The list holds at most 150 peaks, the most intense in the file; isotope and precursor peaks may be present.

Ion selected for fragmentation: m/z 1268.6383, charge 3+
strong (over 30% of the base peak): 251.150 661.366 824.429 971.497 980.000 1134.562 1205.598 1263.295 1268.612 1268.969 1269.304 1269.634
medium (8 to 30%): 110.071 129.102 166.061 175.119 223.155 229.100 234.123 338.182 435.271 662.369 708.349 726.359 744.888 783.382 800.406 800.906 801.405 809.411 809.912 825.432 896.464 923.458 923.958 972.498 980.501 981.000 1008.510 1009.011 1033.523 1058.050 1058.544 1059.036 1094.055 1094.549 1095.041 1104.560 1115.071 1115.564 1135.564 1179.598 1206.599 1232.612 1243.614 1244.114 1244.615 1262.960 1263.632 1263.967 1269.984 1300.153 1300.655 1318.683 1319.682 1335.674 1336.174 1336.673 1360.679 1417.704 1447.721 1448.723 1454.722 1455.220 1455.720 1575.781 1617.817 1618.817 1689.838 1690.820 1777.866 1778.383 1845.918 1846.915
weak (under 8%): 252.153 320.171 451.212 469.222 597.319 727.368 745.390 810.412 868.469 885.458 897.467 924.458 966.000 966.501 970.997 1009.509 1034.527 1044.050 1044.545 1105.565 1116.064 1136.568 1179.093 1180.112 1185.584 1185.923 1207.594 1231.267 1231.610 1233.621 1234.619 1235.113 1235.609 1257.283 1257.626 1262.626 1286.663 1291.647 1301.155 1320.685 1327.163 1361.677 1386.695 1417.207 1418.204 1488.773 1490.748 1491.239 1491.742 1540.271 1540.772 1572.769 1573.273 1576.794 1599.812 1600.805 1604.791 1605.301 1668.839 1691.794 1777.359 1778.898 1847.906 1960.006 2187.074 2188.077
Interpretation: LHSMKEGIHAQQKEPMIGVNQELAYFYPELFR
Chance of being right: 0.99
PTMs: none
Backbone bonds with an ion: 27 of 31
From protein: Alpha-S1-casein (CSN1S1, P02662)
Measured neutral mass: 3802.893 Da
Order taken from the database: L1-H2, P15-M16, P28-E29, L30-F31
Peak labels:
175.119	y1
435.271	y3
661.366	y5
824.429	y6
971.497	y7
1134.562	y8
1205.598	y9
1318.683	y10
1447.721	y11
1575.781	y12
1689.838	y13
2187.074	y18
1094.055	y18(2+)
1454.722	y24(2+)
251.150	b2
338.182	b3
469.222	b4
597.319	b5
726.359	b6
783.382	b7
896.464	b8
1033.523	b9
1104.560	b10
1232.612	b11
1360.679	b12
1488.773	b13
744.888	b13(2+)
1617.817	b14
809.411	b14(2+)
1845.918	b16
923.458	b16(2+)
980.000	b17(2+)
1008.510	b18(2+)
1058.050	b19(2+)
1115.071	b20(2+)
1179.093	b21(2+)
1243.614	b22(2+)
1300.153	b23(2+)
1335.674	b24(2+)
1417.207	b25(2+)
1490.748	b26(2+)
320.171	b3-H2O
451.212	b4-H2O
708.349	b6-H2O
1599.812	b14-H2O
800.406	b14-H2O(2+)
970.997	b17-H2O(2+)
1291.647	b23-NH3(2+)
1327.163	b24-NH3(2+)
223.155	a2
868.469	a8
1262.626	p-H2O(3+)
1262.960	p-NH3(3+)
229.100	int(PM)
110.071	immonium H
252.153	b2 iso1
662.369	y5 iso1
727.368	b6 iso1
745.390	b13(2+) iso1
800.906	b14-H2O(2+) iso1
801.405	b14-H2O(2+) iso2
809.912	b14(2+) iso1
810.412	b14(2+) iso2
825.432	y6 iso1
897.467	b8 iso1
923.958	b16(2+) iso1
924.458	b16(2+) iso2
972.498	y7 iso1
980.501	b17(2+) iso1
981.000	b17(2+) iso2
1009.011	b18(2+) iso1
1009.509	b18(2+) iso2
1034.527	b9 iso1
1058.544	b19(2+) iso1
1059.036	b19(2+) iso2
1094.549	y18(2+) iso1
1095.041	y18(2+) iso2
1105.565	b10 iso1
1115.564	b20(2+) iso1
1116.064	b20(2+) iso2
1135.564	y8 iso1
1136.568	y8 iso2
1179.598	b21(2+) iso1
1206.599	y9 iso1
1207.594	y9 iso2
1233.621	b11 iso1
1234.619	b11 iso2
1244.114	b22(2+) iso1
1244.615	b22(2+) iso2
1263.295	p-NH3(3+) iso1
1263.632	p-NH3(3+) iso2
1263.967	p-NH3(3+) iso3
1300.655	b23(2+) iso1
1301.155	b23(2+) iso2
1319.682	y10 iso1
1320.685	y10 iso2
1336.174	b24(2+) iso1
1336.673	b24(2+) iso2
1361.677	b12 iso1
1417.704	b25(2+) iso1
1418.204	b25(2+) iso2
1448.723	y11 iso1
1455.220	y24(2+) iso1
1455.720	y24(2+) iso2
1491.239	b26(2+) iso1
1491.742	b26(2+) iso2
1576.794	y12 iso1
1600.805	b14-H2O iso1
1618.817	b14 iso1
1846.915	b16 iso1
1847.906	b16 iso2
2188.077	y18 iso1

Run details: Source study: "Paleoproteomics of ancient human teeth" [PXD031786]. Species of origin: Homo sapiens. Proteins were proteolysed with trypsin. Data acquired on Orbitrap Exploris 480.